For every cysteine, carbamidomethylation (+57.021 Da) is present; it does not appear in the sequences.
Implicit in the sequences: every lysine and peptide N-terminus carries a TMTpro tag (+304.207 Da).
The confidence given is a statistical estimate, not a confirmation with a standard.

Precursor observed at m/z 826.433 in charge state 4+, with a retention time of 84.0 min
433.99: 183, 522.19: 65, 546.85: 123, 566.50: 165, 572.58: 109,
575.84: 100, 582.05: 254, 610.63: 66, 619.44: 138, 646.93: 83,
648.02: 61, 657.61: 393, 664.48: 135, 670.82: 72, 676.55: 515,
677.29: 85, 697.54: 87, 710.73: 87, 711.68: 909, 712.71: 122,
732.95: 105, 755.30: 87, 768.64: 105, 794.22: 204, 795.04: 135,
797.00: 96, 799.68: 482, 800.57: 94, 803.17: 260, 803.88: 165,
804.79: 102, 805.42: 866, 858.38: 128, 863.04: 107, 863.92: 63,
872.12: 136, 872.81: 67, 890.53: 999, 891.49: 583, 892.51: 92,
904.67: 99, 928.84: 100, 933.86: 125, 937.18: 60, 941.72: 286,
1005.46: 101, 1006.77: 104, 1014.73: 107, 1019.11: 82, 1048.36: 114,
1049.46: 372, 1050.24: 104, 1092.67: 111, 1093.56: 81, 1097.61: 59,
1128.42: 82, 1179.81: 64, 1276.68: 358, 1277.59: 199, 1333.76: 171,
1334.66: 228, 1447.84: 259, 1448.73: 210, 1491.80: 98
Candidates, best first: {"EKPELSEPSHLNGPSSDPEAAFLSR": "99%"}
Calculated monoisotopic mass: 3301.7076 Da
Protein match: Serine/threonine-protein kinase WNK1 (WNK1, Q9H4A3)
Location: 1997-2021
Taxon: Homo sapiens
Order taken from the database: E1-K2, P3-L5, P8-H10, S15-D17, P18-E19, F22-R25
Peak assignments:
433.99: 183 "b2++", 522.19: 65 "y4", 546.85: 123 "y10++ or b4++", 566.50: 165 "none", 572.58: 109 "none",
575.84: 100 "none", 582.05: 254 "none", 610.63: 66 "none", 619.44: 138 "none", 646.93: 83 "b6++",
648.02: 61 "none", 657.61: 393 "b12+++", 664.48: 135 "y6", 670.82: 72 "none", 676.55: 515 "b13+++",
677.29: 85 "none", 697.54: 87 "none", 710.73: 87 "none", 711.68: 909 "b7++", 712.71: 122 "none",
732.95: 105 "none", 755.30: 87 "none", 768.64: 105 "none", 794.22: 204 "none", 795.04: 135 "none",
797.00: 96 "none", 799.68: 482 "none", 800.57: 94 "none", 803.17: 260 "none", 803.88: 165 "none",
804.79: 102 "none", 805.42: 866 "b17+++", 858.38: 128 "none", 863.04: 107 "none", 863.92: 63 "none",
872.12: 136 "b10++", 872.81: 67 "none", 890.53: 999 "y8", 891.49: 583 "y8 iso1", 892.51: 92 "none",
904.67: 99 "none", 928.84: 100 "b11++", 933.86: 125 "none", 937.18: 60 "none", 941.72: 286 "y18++",
1005.46: 101 "none", 1006.77: 104 "none", 1014.73: 107 "none", 1019.11: 82 "none", 1048.36: 114 "none",
1049.46: 372 "y20++", 1050.24: 104 "none", 1092.67: 111 "y10 or b4", 1093.56: 81 "none", 1097.61: 59 "none",
1128.42: 82 "none", 1179.81: 64 "y11", 1276.68: 358 "y12", 1277.59: 199 "y12 iso1", 1333.76: 171 "y13",
1334.66: 228 "none", 1447.84: 259 "y14", 1448.73: 210 "y14 iso1", 1491.80: 98 "none"

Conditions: Species of origin: Homo sapiens. Recorded for this sample: strain: HEK293T; material: cell lysate, soluble fraction after heating; treatment: thermal gradient 42-62 °C (PISA); fraction: 2. Digestion: trypsin. Instrument and fragmentation method: Orbitrap Eclipse, CID. Low-resolution MS/MS; allow 0.5 m/z on fragment masses.